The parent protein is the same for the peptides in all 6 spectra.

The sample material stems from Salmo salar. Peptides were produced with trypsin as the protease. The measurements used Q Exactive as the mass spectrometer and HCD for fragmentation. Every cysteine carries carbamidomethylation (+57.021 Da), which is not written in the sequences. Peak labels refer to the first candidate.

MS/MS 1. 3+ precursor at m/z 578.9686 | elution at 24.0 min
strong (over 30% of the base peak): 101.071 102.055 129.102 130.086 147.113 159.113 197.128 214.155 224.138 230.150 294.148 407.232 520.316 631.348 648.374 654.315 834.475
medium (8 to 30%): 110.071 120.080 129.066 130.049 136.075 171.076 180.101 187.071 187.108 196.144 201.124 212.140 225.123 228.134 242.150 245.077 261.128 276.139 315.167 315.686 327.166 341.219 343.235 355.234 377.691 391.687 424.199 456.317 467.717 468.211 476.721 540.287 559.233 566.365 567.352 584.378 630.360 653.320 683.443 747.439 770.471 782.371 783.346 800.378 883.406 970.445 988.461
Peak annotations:
mz,ion
101.07,a1
102.06,Imm-E
129.10,y1-18
130.09,y1-17
147.11,y1
159.11,internal-SV-28
187.07,internal-GE
187.11,internal-SV
214.16,a2
224.14,b2-18
225.12,b2-17
228.13,internal-VQ
230.15,y2-64
242.15,b2
245.08,internal-ED
261.13,internal-IM[+15.9949]
276.14,y2-18
294.15,y2
315.17,internal-KGE
327.17,b6-18^2+
341.22,internal-VQL
343.24,y3-64
355.23,internal-QLI
391.69,b7-18^2+
407.23,y3
456.32,y4-64
520.32,y4
584.38,y5-64
631.35,y5-17
648.37,y5
653.32,b6-18
654.32,b6-17
683.44,y6-64
747.44,y6
782.37,b7-18
783.35,b7-17
800.38,b7
834.48,y7
970.45,b9-18
988.46,b9
Hits:
- QLKGEDETSVQLIM[+15.9949]K [secure]

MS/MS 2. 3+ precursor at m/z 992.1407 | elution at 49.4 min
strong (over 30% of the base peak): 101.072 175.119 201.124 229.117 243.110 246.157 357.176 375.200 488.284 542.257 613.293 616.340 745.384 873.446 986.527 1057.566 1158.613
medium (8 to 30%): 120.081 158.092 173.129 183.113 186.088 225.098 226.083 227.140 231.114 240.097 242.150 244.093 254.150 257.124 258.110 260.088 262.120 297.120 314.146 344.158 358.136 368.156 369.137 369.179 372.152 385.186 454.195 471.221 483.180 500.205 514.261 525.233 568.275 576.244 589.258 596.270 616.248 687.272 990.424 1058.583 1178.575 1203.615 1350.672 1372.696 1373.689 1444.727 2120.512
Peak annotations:
mz,ion
101.07,Imm-Q
120.08,Imm-F
158.09,y1-17
175.12,y1
186.09,internal-NA
201.12,a2
226.08,internal-NE-18
229.12,b2
240.10,internal-QE-18
242.15,internal-IQ
243.11,internal-QN
244.09,internal-NE
246.16,y2
257.12,internal-QQ
258.11,internal-QE
262.12,internal-FN
314.15,internal-QNA
344.16,internal-SQQ
357.18,b3
358.14,internal-NEN
372.15,internal-NAAD
375.20,y3
385.19,internal-QNAA
454.20,b4-17
471.22,b4
488.28,y4
514.26,a5
525.23,b5-17
542.26,b5
596.27,b6-17
613.29,b6
616.34,y5
745.38,y6
873.45,y7
986.53,y8
1057.57,y9
1158.61,y10
1372.70,y12
1373.69,y12 13C
Hits:
- DIQNAASQQFNENAADVTALQEQLEAR [secure]

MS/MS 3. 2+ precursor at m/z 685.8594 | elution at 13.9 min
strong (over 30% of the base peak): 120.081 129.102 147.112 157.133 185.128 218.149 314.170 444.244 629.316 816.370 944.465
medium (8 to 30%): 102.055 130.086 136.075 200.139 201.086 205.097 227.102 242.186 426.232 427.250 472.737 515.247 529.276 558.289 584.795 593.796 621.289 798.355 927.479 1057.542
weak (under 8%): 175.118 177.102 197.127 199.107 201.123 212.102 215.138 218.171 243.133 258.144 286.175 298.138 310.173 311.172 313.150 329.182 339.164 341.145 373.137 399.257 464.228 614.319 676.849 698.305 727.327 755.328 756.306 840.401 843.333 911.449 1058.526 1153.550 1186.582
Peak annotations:
mz,ion
102.06,Imm-E
129.10,y1-18
130.09,y1-17
147.11,y1
157.13,a2
185.13,b2
199.11,internal-PE-28
200.14,y2-18
201.09,internal-AE
201.12,y2-17
212.10,internal-NP
215.14,internal-EL-28
218.15,y2
227.10,internal-PE
242.19,internal-LK
243.13,internal-EL
258.14,internal-KE
286.18,a3
298.14,internal-PEA
314.17,b3
329.18,y3-18
341.15,internal-ENP
373.14,internal-EEN
399.26,a4
426.23,y4-18
427.25,b4
444.24,y4
464.23,y8-17^2+
472.74,y8^2+
529.28,y9^2+
558.29,y5
584.80,y10-18^2+
593.80,y10^2+
629.32,y11^2+
676.85,precursor-18^2+
798.36,y7-18
816.37,y7
927.48,b8
944.47,y8
1057.54,y9
1186.58,y10
Hits:
- IAELKEENPEAK [secure]

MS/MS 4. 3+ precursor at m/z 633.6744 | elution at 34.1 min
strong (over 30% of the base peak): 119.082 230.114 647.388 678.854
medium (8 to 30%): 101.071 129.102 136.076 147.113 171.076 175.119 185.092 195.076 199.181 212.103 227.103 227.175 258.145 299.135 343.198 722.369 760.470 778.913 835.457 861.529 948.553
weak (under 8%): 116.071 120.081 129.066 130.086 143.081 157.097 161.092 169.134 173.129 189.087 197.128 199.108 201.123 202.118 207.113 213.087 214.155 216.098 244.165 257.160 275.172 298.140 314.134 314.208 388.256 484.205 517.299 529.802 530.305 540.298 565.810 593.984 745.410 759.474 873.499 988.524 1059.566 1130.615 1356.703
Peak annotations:
mz,ion
101.07,Imm-Q
129.10,y1-18
130.09,y1-17
143.08,internal-AA
147.11,y1
157.10,internal-SP-28
173.13,internal-IS-28
185.09,internal-SP
199.11,internal-PE-28
199.18,internal-II-28
201.12,internal-IS
202.12,a2
212.10,b2-18
213.09,b2-17
227.10,internal-PE
227.18,internal-II
230.11,b2
257.16,y2-18
258.15,y2-17
275.17,y2
298.14,internal-PEA
314.13,internal-SPE
314.21,internal-IIS
343.20,b3
388.26,y3
484.21,internal-PEAAD
517.30,y4
565.81,y10^2+
678.85,y12^2+
722.37,y13^2+
745.41,y6
778.91,y14^2+
835.46,y15^2+
873.50,y7
988.52,y8
1059.57,y9
1130.62,y10
1356.70,y12
Hits:
- TQIISPEAADKIDELQK [secure]

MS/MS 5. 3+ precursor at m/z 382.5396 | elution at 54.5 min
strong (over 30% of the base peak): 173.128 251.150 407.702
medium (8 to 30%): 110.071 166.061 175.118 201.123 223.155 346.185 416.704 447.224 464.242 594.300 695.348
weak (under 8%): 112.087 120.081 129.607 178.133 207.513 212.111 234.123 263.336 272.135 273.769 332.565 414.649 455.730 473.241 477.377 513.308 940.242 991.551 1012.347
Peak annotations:
mz,ion
110.07,Imm-H
112.09,Imm-R-17
120.08,Imm-F
173.13,a2
175.12,y1
201.12,b2
223.16,internal-LH-28
251.15,internal-LH
272.14,y2-17
346.19,y3
407.70,y7-18^2+
416.70,y7^2+
447.22,y4
464.24,y8-18^2+
473.24,y8^2+
594.30,y5
695.35,y6
Hits:
- SLLHTFTGNR [secure]

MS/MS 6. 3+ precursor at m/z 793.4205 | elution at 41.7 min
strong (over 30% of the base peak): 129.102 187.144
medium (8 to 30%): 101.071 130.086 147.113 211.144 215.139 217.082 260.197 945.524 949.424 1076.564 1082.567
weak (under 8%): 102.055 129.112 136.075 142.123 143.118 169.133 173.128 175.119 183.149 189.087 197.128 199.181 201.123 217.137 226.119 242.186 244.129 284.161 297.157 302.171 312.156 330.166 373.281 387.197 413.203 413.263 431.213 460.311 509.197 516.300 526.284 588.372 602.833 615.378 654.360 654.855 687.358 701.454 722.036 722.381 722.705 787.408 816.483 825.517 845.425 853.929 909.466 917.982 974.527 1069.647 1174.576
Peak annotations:
mz,ion
101.07,Imm-Q
102.06,Imm-E
129.10,y1-18
130.09,y1-17
147.11,y1
173.13,internal-LS-28
187.14,y3^2+
189.09,internal-TS
197.13,b2-18
201.12,internal-LS
215.14,b2
217.08,internal-SE
242.19,y2-18
244.13,internal-DK
260.20,y2
284.16,b3-18
302.17,b3
312.16,internal-LSE-18
330.17,internal-LSE
373.28,y3
413.20,b4-18
431.21,b4
460.31,y4
526.28,b5-18
588.37,y5
602.83,y10^2+
687.36,y12-17^2+
701.45,y6
816.48,y7
845.43,y15-17^2+
853.93,y15^2+
909.47,y16-17^2+
917.98,y16^2+
945.52,y8
974.53,y17^2+
1076.56,y9
1082.57,y19^2+
Hits:
- TLSELKQTSADKMEDLQSLLK [secure]

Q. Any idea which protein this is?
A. Leucine-rich repeat-containing protein DDB_G0290503 isoform X1 (LOC106569441, A0ABM3CUI0).